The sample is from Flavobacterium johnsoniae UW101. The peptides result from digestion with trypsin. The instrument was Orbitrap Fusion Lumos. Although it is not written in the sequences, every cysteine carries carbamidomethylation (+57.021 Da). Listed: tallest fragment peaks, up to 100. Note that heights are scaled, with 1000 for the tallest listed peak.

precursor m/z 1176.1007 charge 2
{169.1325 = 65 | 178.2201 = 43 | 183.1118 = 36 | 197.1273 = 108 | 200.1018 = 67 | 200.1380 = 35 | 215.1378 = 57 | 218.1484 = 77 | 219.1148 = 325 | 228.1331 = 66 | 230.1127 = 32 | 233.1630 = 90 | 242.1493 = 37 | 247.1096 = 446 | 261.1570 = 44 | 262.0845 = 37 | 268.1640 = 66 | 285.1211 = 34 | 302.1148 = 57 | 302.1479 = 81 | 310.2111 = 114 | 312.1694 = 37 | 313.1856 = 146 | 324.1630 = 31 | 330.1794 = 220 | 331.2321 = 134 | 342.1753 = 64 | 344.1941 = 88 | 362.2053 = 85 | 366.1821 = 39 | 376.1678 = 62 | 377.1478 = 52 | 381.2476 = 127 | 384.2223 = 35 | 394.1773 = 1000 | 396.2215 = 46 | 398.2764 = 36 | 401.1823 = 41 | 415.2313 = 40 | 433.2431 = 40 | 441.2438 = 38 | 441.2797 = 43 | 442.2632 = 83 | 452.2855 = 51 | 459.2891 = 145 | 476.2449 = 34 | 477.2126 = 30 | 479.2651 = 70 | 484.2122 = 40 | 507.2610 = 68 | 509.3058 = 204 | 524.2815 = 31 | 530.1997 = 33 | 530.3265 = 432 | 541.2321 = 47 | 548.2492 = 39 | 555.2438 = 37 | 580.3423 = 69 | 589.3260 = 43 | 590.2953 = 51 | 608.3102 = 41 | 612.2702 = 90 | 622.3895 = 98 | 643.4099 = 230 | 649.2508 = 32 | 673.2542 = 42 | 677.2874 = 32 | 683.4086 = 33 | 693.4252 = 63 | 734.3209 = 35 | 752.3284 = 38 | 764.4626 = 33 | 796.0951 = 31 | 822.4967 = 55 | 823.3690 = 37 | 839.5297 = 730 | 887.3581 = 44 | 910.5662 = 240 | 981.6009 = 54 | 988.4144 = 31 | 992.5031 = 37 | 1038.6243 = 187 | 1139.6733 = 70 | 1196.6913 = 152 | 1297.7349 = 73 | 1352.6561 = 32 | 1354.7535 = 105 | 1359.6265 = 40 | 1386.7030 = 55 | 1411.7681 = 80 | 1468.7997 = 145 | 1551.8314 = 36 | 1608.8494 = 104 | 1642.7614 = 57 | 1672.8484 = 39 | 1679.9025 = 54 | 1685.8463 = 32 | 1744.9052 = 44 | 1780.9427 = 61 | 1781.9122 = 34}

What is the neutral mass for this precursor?
The neutral mass is 2350.187 Da, from (m/z − 1.00728) × 2.

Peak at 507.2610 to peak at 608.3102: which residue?
The difference is 101.0492, which corresponds to threonine (T), residue mass 101.0477.

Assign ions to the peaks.
169.1325 internal-PV-CO
183.1118 b_2-CH4SO
197.1273 internal-PV
200.1018 internal-AQ
200.1380 y_2-H2O
215.1378 internal-IT
218.1484 y_2
219.1148 a_2
230.1127 internal-TAG
233.1630 internal-FI-CO
242.1493 internal-QL
247.1096 b_2
261.1570 internal-FI
262.0845 internal-GM(+15.99)G
268.1640 internal-APV
310.2111 internal-PVI
313.1856 internal-IAQ
330.1794 b_3-CH4SO
331.2321 y_3
344.1941 internal-FIT-H2O
362.2053 internal-FIT
366.1821 a_3
376.1678 b_3-H2O
377.1478 internal-TAGM(+15.99)
381.2476 internal-APVI
384.2223 internal-AQLA
394.1773 b_3
433.2431 internal-FITA
441.2797 y_4-H2O
442.2632 y_4-NH3
459.2891 y_4
479.2651 a_4
507.2610 b_4
509.3058 internal-PVIAQ
530.3265 y_5
590.2953 b_5-H2O
608.3102 b_5
622.3895 internal-PVIAQL
643.4099 y_6
822.4967 y_8-NH3
839.5297 y_8
910.5662 y_9
981.6009 y_10
1038.6243 y_11
1139.6733 y_12
1196.6913 y_13
1297.7349 y_14
1354.7535 y_15
1468.7997 y_17
1551.8314 y_18-CH4SO
1672.8484 y_19
1679.9025 y_20-CH4SO
1780.9427 y_21-CH4SO

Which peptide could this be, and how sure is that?
M(+15.99)VFITAGM(+15.99)GGGTGTGAAPVIAQLAK
Estimated confidence: secure, 99%

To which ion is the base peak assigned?
The peak at m/z 394.1773 belongs to b_3, i.e. the first 3 residues (MVF), charge 1+.